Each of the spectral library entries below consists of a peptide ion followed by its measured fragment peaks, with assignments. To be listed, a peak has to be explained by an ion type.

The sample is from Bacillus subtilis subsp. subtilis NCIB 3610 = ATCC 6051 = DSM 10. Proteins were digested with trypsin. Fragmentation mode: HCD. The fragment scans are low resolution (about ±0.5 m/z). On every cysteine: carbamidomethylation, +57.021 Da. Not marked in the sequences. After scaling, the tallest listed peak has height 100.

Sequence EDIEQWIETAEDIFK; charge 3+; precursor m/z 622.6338
245.12 : 66 "b2" | 294.02 : 54 "y2" | 407.22 : 46 "y3" | 522.06 : 57 "y4 or b8 2+" | 615.16 : 39 "b5" |
651.11 : 47 "y5" | 722.20 : 54 "y6" | 801.40 : 98 "b6" | 823.27 : 95 "y7" | 952.38 : 100 "y8"
ID confidence: confident

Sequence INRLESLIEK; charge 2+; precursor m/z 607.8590
276.20 : 53 "y2" | 357.25 : 14 "b6 2+" | 389.16 : 17 "y3" | 479.21 : 16 "b4-H2O" | 599.06 : 53 "precursor-H2O 2+" |
626.27 : 20 "b5" | 713.35 : 51 "b6" | 826.43 : 100 "b7" | 827.59 : 25 "b7 13C" | 939.48 : 64 "b8" |
940.50 : 25 "b8 13C" | 1068.52 : 41 "b9" | 1069.58 : 24 "b9 13C"
ID confidence: confident

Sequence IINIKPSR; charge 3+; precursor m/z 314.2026
228.14 : 36 "b4 2+" | 244.19 : 48 "y4 2+" | 341.07 : 17 "b3" | 357.93 : 31 "y6 2+" | 359.17 : 100 "y3" |
360.26 : 31 "y3 13C" | 414.58 : 25 "y7 2+" | 487.21 : 70 "y4" | 488.24 : 31 "y4 13C" | 600.30 : 23 "y5" |
714.26 : 13 "y6"
ID confidence: confident

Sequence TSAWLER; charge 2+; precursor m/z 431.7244
242.11 : 26 "b3-H2O" | 260.20 : 6 "b3" | 287.12 : 5 "y2-NH3" | 302.19 : 5 "y4 2+" | 304.13 : 15 "y2" |
417.23 : 53 "y3" | 586.28 : 5 "y4-NH3" | 603.16 : 74 "y4" | 604.13 : 16 "y4 13C" | 674.27 : 100 "y5" |
675.28 : 15 "y5 13C" | 761.34 : 32 "y6" | 762.39 : 7 "y6 13C"
ID confidence: confident

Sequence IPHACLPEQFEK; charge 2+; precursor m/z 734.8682
211.12 : 23 "b2" | 258.16 : 60 "y2-H2O" | 276.10 : 48 "y2" | 330.16 : 30 "b3-H2O" | 348.23 : 51 "b3" |
419.16 : 26 "b4" | 423.19 : 44 "y3" | 534.20 : 31 "y4-NH3" | 551.14 : 41 "y4" | 579.20 : 42 "b5" |
692.13 : 40 "b6" | 777.25 : 100 "y6" | 1050.37 : 27 "y8" | 1121.43 : 34 "y9"
ID confidence: confident

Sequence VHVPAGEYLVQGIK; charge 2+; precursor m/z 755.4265
209.10 : 13 "a2" | 219.19 : 6 "b2-H2O" | 220.11 : 17 "b2-NH3" | 237.14 : 100 "b2" | 299.07 : 4 "y3-H2O" |
317.21 : 4 "y3" | 318.14 : 5 "b3-H2O" | 336.25 : 67 "b3" | 428.29 : 4 "y4-NH3" | 445.25 : 6 "y4" |
544.11 : 10 "y5" | 587.85 : 4 "y11 2+" | 657.32 : 6 "y6" | 820.50 : 4 "y7" | 1006.48 : 6 "y9" |
1174.59 : 46 "y11"
ID confidence: confident